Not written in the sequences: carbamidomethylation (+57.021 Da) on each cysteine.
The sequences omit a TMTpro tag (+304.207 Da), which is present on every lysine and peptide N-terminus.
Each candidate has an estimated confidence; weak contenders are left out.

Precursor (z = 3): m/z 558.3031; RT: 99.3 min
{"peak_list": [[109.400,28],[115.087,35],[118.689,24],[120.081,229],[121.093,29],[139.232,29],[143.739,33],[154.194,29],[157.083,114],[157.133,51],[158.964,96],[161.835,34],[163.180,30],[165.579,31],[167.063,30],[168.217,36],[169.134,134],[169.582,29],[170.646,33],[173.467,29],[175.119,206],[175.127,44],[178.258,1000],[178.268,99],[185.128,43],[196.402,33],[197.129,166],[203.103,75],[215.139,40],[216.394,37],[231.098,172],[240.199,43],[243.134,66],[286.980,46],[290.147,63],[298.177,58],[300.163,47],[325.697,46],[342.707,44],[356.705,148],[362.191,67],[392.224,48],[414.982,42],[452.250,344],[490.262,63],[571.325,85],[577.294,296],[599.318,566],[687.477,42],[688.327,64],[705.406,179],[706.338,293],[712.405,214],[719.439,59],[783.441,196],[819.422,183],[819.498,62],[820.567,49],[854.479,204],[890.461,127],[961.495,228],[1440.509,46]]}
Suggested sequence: M[Oxidation]FLAALESSLDR
Estimated confidence: high
PTMs: oxidation on M1; Calculated mass: 1671.8826 Da; Bond coverage: 10 of 11; Organism: Mus musculus; Neutral mass: 1671.887 Da
What each peak is:
| m/z | ion |
|---|---|
| 599.32 | b(2) |
| 452.25 | b(1) |
| 577.29 | y(5) |
| 706.34 | y(6) |
| 120.08 | imm F |
| 961.50 | y(9) |
| 712.41 | b(3) |
| 175.12 | y(1) |
| 854.48 | b(5) |
| 783.44 | b(4) |
| 819.42 | y(7) |
| 890.46 | y(8) |
| 571.33 | a(2) |
| 243.13 | int. LE |
| 688.33 | y(6)-18 |
| 490.26 | y(4) |
| 290.15 | y(2) |
| 719.44 | b(4)-64 |
| 157.13 | int. LA-28 |
| 185.13 | int. LA |
| 215.14 | int. LE-28 |

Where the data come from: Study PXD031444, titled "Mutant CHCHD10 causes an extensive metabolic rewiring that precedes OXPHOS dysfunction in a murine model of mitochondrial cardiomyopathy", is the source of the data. The sample derives from Mus musculus. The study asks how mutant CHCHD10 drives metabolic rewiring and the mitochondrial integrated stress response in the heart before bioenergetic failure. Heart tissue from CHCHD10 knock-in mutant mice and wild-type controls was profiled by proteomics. Recorded for this sample: material: heart. The digestion used trypsin. Run on Orbitrap Fusion Lumos, fragmented with HCD.